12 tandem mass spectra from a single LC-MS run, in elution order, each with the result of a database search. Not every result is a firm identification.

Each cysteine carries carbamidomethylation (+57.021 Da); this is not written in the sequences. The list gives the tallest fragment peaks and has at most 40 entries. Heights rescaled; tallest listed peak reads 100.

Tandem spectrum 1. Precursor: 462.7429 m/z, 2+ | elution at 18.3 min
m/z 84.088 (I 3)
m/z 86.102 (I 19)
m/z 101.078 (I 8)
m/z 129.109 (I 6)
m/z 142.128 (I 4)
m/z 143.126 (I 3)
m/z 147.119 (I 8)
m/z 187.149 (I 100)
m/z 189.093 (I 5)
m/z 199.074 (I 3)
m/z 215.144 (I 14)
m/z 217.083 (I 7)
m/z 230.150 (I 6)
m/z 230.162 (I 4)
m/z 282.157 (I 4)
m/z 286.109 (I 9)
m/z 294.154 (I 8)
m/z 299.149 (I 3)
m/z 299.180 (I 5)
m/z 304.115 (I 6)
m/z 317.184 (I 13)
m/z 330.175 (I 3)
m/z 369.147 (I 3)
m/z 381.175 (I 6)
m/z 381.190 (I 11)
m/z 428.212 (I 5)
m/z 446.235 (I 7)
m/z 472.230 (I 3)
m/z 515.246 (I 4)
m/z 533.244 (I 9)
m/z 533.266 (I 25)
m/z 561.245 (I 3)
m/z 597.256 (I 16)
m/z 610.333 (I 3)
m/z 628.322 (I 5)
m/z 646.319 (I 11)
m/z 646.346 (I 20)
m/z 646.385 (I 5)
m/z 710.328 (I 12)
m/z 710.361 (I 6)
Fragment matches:
230.150 y2-CH4SO
294.154 y2
317.184 y3-CH4SO
381.175 y3
597.256 y5
710.328 y6
ID: TLLSESM[+15.9949]K
Probability correct: 0.90
Competing matches: none
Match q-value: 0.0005
Measured neutral mass: 923.471 Da

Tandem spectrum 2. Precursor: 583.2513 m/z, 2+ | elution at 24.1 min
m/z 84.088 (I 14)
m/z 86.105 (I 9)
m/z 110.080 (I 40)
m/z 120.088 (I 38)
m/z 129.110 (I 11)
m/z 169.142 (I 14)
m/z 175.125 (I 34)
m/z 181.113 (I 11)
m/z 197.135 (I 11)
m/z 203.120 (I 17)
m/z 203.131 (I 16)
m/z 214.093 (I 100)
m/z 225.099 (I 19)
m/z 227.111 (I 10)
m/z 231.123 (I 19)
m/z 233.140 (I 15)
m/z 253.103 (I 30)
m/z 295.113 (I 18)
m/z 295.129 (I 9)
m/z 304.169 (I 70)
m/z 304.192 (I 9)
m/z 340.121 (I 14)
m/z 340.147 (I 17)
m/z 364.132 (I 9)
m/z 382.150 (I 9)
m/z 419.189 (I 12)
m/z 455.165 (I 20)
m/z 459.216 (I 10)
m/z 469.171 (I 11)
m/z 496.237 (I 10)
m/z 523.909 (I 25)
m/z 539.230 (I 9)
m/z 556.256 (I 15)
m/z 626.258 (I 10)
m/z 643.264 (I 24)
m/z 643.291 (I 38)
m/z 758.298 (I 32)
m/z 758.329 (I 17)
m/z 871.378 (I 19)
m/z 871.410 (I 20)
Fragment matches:
295.113 b2
419.189 y3
539.230 y4-NH3
556.256 y4
626.258 y5-NH3
643.291 y5
758.298 y6
871.378 y7
ID: FM[+15.9949]IDSHDER
Probability correct: 0.99
Competing matches: none
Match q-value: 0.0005
Measured neutral mass: 1164.488 Da

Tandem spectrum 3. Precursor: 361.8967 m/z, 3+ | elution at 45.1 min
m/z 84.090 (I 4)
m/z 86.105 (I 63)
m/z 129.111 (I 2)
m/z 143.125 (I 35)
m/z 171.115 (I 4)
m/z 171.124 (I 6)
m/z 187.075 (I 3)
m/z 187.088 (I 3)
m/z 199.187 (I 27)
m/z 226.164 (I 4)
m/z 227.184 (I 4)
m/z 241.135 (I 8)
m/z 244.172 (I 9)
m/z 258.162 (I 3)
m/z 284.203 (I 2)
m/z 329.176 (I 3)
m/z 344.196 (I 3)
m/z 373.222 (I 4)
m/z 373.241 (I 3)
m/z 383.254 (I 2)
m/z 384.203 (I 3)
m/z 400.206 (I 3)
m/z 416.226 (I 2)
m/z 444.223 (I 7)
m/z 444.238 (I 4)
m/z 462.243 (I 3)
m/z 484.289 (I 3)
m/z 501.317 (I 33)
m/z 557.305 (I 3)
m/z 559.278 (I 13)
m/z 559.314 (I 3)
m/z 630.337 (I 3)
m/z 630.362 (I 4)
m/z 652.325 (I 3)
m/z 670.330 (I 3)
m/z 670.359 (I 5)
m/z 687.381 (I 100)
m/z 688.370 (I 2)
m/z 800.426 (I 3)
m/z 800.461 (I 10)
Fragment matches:
171.115 b2
284.203 b3
344.196 y6++
444.223 internal GETR
484.289 y4-NH3
501.317 y4
630.362 y5
670.359 y6-NH3
687.381 y6
800.461 y7
ID: GILIGETRPK
Probability correct: 0.99
Competing matches: none
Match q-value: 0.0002
Measured neutral mass: 1082.668 Da

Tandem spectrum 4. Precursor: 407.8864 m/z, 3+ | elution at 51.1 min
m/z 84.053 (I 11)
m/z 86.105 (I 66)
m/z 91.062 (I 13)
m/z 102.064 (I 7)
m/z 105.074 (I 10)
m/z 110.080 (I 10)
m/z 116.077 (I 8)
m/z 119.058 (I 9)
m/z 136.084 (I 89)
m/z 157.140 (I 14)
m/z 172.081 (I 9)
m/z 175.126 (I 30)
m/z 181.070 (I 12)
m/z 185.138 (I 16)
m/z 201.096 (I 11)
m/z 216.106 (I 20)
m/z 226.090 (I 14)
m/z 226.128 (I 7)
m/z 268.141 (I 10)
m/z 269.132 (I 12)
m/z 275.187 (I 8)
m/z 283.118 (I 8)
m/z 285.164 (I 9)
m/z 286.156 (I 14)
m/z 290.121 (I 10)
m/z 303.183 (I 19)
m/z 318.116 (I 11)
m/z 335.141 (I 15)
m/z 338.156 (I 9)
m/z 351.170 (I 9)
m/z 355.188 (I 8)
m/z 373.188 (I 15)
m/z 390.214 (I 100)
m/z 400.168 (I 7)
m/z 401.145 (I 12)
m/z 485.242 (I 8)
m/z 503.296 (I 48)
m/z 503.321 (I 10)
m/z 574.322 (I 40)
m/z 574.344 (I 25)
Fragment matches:
286.156 y2-NH3
303.183 y2
335.141 internal NGY
373.188 y3-NH3
390.214 y3
485.242 b5
503.296 y4
574.322 y5
ID: LAENGYAISQR
Probability correct: 0.99
Competing matches: none
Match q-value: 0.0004
Measured neutral mass: 1220.637 Da

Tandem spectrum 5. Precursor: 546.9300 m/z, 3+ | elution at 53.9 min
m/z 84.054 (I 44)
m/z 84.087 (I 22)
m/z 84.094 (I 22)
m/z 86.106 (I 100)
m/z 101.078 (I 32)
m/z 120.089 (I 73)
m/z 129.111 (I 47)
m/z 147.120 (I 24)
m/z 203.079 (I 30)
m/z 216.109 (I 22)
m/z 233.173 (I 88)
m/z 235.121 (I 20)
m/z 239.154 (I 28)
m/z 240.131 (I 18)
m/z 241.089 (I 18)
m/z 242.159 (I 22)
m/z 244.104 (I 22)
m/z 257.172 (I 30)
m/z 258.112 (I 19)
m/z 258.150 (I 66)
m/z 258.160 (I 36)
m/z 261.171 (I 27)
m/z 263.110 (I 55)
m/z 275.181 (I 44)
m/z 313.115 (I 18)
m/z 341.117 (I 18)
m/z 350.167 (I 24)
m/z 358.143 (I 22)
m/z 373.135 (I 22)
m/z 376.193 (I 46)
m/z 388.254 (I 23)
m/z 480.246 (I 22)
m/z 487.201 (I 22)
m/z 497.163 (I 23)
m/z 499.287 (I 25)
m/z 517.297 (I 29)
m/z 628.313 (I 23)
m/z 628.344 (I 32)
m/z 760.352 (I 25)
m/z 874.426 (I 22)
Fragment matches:
258.150 y2-NH3
376.193 b3
388.254 y3
499.287 y4-H2O
517.297 y4
874.426 y7
ID: IFDSQSSNDQELQK
Probability correct: 0.90
Competing matches: none
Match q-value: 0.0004
Measured neutral mass: 1637.768 Da

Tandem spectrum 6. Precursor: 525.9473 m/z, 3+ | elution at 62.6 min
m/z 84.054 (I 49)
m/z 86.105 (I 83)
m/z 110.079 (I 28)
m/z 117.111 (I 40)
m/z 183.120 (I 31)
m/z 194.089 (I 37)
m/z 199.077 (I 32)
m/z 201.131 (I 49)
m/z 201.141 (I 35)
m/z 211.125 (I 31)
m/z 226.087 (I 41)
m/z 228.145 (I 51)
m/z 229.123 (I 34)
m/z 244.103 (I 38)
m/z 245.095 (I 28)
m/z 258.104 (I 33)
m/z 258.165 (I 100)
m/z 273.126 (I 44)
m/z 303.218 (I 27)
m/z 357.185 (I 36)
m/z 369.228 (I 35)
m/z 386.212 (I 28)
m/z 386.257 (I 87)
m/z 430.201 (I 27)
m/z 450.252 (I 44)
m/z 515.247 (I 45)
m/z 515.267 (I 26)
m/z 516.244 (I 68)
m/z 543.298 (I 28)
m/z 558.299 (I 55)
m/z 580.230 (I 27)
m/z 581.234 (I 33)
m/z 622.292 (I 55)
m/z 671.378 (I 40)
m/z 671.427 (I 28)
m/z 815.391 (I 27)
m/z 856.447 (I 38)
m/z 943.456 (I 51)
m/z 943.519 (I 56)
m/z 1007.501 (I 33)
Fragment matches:
303.218 y2
450.252 y3
558.299 y5-CH4SO
622.292 y5
671.378 y6-CH4SO
1007.501 y9
ID: VQEVLSGQLGDM[+15.9949]RK
Probability correct: 0.90
Competing matches: none
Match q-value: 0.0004
Measured neutral mass: 1574.820 Da

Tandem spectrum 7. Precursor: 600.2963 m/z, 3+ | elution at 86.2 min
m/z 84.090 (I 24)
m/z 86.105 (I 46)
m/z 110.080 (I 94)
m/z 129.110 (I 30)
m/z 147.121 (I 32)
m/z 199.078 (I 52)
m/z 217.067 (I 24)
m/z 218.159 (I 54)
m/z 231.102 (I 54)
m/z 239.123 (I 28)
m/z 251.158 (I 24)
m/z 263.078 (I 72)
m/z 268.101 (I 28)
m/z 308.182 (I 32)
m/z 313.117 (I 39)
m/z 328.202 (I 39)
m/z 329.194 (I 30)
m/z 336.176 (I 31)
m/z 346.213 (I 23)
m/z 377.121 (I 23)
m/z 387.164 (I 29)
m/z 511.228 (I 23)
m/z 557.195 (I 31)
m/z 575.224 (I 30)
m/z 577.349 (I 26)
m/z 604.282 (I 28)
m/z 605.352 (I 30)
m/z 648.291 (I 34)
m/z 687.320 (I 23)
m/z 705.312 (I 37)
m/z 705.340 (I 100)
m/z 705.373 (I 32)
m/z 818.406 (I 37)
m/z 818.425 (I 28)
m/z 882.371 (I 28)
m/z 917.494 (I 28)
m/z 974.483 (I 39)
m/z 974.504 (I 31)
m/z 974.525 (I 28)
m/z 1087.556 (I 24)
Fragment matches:
346.213 y3
557.195 b5-H2O
575.224 b5
604.282 y5
687.320 y6-H2O
705.340 y6
818.425 y7
882.371 b8
917.494 y8
974.525 y9
ID: M[+15.9949]DNPTHLGVITEEQAK
Probability correct: 0.90
Competing matches: none
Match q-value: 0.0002
Measured neutral mass: 1797.867 Da

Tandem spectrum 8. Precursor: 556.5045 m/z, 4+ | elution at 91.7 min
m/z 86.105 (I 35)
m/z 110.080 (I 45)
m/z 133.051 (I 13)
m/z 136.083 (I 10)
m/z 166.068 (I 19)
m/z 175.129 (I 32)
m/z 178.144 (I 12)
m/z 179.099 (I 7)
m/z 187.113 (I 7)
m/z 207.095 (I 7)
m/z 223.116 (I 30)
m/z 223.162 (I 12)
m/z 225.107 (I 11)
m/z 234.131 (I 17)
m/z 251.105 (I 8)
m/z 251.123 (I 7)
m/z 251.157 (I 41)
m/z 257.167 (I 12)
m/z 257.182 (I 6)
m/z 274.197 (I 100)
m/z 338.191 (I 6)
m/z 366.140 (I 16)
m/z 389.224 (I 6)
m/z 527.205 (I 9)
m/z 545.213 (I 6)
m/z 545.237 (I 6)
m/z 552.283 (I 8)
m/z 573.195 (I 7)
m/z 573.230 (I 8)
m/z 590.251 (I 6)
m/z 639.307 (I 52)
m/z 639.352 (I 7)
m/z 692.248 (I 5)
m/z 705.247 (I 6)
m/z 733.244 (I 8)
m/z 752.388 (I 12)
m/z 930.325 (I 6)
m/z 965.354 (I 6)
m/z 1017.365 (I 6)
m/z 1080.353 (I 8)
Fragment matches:
552.283 y4
639.307 y5
752.388 y6
965.354 b8-H2O
ID: IHSTCSHCSAGCLISYDVR
Probability correct: 0.60
Competing matches: none
Measured neutral mass: 2221.989 Da

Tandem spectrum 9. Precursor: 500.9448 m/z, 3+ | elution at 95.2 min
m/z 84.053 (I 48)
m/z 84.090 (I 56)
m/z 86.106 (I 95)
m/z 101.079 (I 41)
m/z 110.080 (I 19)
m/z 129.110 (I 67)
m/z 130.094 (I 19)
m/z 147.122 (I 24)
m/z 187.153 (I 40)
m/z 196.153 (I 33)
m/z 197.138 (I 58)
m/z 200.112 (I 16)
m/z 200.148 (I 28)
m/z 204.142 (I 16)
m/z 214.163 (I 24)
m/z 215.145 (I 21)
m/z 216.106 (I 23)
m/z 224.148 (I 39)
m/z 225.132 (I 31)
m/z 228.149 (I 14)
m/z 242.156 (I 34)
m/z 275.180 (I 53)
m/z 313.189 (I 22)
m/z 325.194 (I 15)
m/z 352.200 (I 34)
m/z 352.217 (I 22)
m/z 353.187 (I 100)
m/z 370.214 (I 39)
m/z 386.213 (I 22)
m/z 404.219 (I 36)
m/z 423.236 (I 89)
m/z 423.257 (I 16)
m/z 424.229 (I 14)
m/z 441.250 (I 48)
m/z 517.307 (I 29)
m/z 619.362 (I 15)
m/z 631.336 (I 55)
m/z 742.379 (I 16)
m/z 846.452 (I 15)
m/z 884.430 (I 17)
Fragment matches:
242.156 b2
313.189 internal LQA
352.200 b3-H2O
353.187 b3-NH3
370.214 b3
386.213 y4-H2O
404.219 y4
423.236 b4-H2O
424.229 b4-NH3
441.250 b4
517.307 y5
742.379 y7-NH3
846.452 y8
ID: QLQAITSQNLEGAK
Probability correct: 0.90
Competing matches: none
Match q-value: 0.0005
Measured neutral mass: 1499.813 Da

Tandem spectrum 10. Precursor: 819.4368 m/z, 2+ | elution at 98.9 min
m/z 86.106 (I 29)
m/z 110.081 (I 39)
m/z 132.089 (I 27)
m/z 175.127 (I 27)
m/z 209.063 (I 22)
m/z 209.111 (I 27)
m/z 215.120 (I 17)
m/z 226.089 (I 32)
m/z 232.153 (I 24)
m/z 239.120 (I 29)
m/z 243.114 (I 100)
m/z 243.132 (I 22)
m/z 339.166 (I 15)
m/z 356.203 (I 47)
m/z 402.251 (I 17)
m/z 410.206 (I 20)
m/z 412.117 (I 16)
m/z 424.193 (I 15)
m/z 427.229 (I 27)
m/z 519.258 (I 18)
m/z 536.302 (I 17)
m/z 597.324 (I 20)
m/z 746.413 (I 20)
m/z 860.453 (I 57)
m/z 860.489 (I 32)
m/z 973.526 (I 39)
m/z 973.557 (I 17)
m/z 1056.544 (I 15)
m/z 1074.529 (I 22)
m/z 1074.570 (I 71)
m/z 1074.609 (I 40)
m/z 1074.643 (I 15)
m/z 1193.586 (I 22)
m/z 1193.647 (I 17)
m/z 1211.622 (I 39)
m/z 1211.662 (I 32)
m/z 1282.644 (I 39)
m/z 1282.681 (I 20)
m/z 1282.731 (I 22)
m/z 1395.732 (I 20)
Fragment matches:
339.166 b3-NH3
402.251 y4
410.206 b4-NH3
427.229 b4
597.324 y12-H2O++
746.413 y8
860.453 y9
973.557 y10
1074.609 y11
1193.647 y12-H2O
1211.662 y12
1282.681 y13
ID: NQLAHTLNGSSLAVGR
Probability correct: 0.90
Competing matches: none
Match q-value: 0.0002
Measured neutral mass: 1636.859 Da

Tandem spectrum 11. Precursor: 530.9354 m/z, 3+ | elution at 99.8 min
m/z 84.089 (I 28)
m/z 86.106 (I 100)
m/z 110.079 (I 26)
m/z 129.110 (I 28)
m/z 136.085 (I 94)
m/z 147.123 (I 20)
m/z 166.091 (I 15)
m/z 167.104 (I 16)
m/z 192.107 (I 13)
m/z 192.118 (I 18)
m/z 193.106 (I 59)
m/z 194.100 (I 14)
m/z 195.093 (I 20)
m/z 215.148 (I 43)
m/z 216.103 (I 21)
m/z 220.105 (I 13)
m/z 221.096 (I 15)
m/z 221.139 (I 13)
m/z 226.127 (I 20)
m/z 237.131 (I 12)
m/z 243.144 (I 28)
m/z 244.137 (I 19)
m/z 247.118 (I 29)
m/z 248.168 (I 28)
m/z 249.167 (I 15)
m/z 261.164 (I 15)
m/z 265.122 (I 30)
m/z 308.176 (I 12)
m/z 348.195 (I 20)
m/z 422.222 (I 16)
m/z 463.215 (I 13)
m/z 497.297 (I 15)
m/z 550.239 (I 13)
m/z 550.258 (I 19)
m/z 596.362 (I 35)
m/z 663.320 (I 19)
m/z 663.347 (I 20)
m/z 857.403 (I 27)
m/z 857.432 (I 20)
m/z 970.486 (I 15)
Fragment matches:
243.144 y2-H2O
348.195 y3
463.215 y4
550.239 y5
663.320 y6
857.403 y8
970.486 y9
ID: IEYTNLGHLSDSNK
Probability correct: 0.90
Competing matches: none
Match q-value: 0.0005
Measured neutral mass: 1589.784 Da

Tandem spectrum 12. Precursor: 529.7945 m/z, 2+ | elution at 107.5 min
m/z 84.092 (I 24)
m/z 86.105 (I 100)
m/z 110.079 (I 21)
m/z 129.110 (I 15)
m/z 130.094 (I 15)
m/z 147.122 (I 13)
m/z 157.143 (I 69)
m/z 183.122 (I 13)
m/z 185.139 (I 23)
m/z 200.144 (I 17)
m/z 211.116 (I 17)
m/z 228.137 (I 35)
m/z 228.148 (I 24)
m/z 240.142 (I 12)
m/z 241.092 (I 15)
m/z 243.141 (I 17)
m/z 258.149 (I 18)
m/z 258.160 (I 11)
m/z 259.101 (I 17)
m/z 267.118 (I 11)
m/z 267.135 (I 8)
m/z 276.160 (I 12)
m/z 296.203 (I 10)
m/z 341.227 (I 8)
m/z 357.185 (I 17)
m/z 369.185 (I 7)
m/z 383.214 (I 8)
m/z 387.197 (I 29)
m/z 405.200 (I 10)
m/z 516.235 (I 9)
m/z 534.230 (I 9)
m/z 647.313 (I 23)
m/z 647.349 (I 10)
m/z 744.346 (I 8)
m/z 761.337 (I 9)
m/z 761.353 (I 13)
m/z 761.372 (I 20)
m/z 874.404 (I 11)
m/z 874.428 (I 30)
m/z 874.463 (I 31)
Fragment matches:
258.149 y2-H2O
276.160 y2
387.197 y3-H2O
405.200 y3
516.235 y4-H2O
534.230 y4
647.313 y5
744.346 y6-NH3
761.372 y6
874.463 y7
ID: AILNLEEEK
Probability correct: 0.99
Competing matches: none
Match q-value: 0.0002
Measured neutral mass: 1057.574 Da

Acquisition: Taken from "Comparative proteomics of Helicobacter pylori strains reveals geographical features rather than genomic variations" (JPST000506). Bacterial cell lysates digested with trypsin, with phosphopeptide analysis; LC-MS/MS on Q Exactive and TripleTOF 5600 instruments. Sample details: organism: Helicobacter pylori. Protease used: trypsin.